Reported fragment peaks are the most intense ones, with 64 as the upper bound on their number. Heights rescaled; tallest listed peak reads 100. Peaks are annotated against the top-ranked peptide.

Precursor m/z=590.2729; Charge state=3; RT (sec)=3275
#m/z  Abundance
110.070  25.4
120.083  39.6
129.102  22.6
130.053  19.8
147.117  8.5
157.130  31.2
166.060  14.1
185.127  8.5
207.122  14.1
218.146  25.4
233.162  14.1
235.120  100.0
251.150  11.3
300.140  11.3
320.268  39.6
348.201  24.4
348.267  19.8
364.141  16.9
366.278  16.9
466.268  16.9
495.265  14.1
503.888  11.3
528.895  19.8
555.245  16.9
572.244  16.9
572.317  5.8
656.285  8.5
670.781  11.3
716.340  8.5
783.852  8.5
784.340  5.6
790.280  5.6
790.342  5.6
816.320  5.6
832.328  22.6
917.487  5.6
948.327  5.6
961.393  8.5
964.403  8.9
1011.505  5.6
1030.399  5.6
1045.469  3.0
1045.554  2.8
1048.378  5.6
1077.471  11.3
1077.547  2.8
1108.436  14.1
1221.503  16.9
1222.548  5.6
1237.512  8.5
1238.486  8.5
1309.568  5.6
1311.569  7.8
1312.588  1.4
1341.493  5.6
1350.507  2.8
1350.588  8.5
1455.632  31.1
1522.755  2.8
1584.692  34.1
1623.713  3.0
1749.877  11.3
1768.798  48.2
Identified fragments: 110.070 [Imm-H], 120.083 [Imm-F], 129.102 [y1-H2O], 185.127 [b2], 218.146 [y2], 466.268 [y4], 783.852 [y11-H2O 2+], 784.340 [y11-NH3 2+], 961.393 [y6], 1237.512 [y8], 1350.588 [y9], 1584.692 [y11]
ID: ALPHLFESC(gsh)TFAK (40%)
Precursor neutral mass: 1767.797 Da

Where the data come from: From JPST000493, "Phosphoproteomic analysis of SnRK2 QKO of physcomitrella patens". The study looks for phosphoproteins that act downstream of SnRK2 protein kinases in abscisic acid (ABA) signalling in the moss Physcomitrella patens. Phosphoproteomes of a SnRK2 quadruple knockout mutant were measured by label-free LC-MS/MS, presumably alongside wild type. Phosphopeptide analysis by LC-MS/MS on a TripleTOF 5600; identification with Mascot and label-free quantification with Skyline. Conditions of this sample: organism: Physcomitrella patens. Proteolytic enzyme: trypsin. The spectra were recorded on TripleTOF 5600.